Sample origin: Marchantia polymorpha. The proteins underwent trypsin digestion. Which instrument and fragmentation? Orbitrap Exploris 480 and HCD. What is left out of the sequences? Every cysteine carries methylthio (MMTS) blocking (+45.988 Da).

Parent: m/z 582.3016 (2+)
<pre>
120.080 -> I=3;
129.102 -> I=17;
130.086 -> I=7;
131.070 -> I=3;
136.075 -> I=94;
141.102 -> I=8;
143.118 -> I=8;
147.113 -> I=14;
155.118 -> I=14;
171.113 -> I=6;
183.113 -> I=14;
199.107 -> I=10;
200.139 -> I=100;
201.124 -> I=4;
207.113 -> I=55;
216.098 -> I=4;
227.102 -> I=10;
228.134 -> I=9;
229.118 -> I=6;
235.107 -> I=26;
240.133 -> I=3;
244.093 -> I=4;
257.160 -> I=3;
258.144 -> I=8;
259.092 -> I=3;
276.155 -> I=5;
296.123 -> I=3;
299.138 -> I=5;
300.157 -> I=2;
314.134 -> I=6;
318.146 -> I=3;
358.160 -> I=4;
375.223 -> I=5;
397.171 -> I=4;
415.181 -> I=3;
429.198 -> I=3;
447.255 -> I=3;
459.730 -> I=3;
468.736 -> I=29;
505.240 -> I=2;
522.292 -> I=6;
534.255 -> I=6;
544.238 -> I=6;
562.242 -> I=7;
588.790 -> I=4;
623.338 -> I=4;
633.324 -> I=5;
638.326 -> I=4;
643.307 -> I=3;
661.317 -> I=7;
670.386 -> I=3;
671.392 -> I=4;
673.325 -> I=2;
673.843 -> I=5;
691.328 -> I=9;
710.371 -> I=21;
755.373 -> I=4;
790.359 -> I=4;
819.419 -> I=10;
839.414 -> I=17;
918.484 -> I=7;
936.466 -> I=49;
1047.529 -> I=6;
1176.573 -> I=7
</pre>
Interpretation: NIPESTFVEK (confidence 99%)
Modified residues: none
Elemental formula: C52H82N12O18
Calculated mass: 1162.5870 Da
Bond coverage: 8 of 9
From protein: arginine--tRNA ligase (AXG93_3459s1170, A0A176W4C6)
Location: 171-180
Observed mass: 1162.589 Da
Ions assigned: 147.113 y1 +K, 276.155 y2 +E, 375.223 y3 +V, 522.292 y4 +F, 623.338 y5 +T, 710.371 y6 +S, 839.414 y7 +E, 936.466 y8 +P, 468.736 y8^2, 228.134 b2 +NI, 129.102 y1-18, 130.086 y1-17, 258.144 y2-18, 459.730 y8-18^2, 200.139 a2, 296.123 internal PES-18, 314.134 internal PES, 415.181 internal PEST, 661.317 internal PESTFV, 120.080 F immonium
Another precursor seems to contribute: AYYAVEEVKEDATQK [z=3] - 235.107 b2, 447.255 y4, 691.328 y6, 819.419 y7, 918.484 y8, 1047.529 y9, 1176.573 y10